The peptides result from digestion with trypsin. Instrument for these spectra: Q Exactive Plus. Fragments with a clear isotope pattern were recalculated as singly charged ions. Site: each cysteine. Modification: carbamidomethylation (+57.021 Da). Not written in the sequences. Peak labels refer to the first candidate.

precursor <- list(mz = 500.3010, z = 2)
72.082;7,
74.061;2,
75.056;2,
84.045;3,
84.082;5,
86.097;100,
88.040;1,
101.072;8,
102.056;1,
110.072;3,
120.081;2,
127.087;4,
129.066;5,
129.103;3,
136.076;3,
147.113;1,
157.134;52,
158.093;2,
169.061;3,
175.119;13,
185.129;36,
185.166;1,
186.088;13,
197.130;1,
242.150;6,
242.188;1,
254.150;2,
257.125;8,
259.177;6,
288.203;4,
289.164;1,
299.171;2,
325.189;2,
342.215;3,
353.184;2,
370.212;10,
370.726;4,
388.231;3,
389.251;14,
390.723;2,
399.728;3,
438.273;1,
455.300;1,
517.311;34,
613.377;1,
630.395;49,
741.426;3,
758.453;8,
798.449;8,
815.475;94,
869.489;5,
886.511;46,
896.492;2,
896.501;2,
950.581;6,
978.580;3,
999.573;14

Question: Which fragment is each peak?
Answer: 74.061 = imm T | 84.045 = imm Q-NH3 | 86.097 = imm L/I | 101.072 = imm Q | 129.066 = int AG | 157.134 = a2 | 158.093 = y1-NH3 | 175.119 = y1 | 185.129 = b2 | 186.088 = int GQ | 242.150 = b3 | 257.125 = int AGQ | 288.203 = y2 | 299.171 = int GQI | 342.215 = a4 | 353.184 = b4-NH3 | 370.212 = b4 | 370.726 = y6-H2O++ | 389.251 = y3 | 399.728 = y7-NH3++ | 517.311 = y4 | 630.395 = y5 | 741.426 = y6-NH3 | 758.453 = y6 | 798.449 = y7-NH3 | 815.475 = y7 | 869.489 = y8-NH3 | 886.511 = y8

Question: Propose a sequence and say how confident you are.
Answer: LAGQIQTIR
Estimated probability: 99%

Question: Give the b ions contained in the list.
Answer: b2, b3 and b4.

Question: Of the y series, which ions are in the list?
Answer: y1, y2, y3, y4, y5, y6, y7 and y8.

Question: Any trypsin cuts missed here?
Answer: None present.